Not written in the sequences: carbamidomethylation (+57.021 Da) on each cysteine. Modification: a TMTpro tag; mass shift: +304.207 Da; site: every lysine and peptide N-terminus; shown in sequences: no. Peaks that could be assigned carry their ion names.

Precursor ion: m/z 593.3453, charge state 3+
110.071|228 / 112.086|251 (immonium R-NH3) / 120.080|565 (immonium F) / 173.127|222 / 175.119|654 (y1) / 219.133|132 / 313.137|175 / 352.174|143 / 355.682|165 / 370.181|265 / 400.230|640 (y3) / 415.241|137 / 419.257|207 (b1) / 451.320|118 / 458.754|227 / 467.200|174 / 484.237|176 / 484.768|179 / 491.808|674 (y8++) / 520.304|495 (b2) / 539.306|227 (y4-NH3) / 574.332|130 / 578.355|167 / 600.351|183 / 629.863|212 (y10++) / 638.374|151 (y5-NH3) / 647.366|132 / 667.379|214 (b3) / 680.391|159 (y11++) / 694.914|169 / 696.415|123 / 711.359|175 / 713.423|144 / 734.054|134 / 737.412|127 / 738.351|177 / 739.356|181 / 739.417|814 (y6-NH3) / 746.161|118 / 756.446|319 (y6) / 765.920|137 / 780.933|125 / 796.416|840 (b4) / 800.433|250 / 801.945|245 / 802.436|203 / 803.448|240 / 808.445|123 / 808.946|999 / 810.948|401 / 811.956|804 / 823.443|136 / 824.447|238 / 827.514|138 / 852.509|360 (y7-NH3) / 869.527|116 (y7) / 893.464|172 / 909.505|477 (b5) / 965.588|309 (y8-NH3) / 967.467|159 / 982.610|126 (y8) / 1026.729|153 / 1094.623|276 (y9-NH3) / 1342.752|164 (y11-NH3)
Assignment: NTFELITVRPQR
Confidence: high, 99%
Mods: only the fixed ones | Calculated monoisotopic mass: 1777.0171 Da | Share of listed intensity explained: 48% | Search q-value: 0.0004 | Order not fixed by the main ion series: T7-R9, P10-Q11

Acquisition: The origin of the sample is Homo sapiens. Recorded for this sample: run type: fraction series; material: spinal cord tissue; extract: high-pH reversed-phase peptide fraction; fraction: 23. The digesting enzyme was trypsin. Tandem mass spectra were obtained on Orbitrap Astral by means of HCD fragmentation.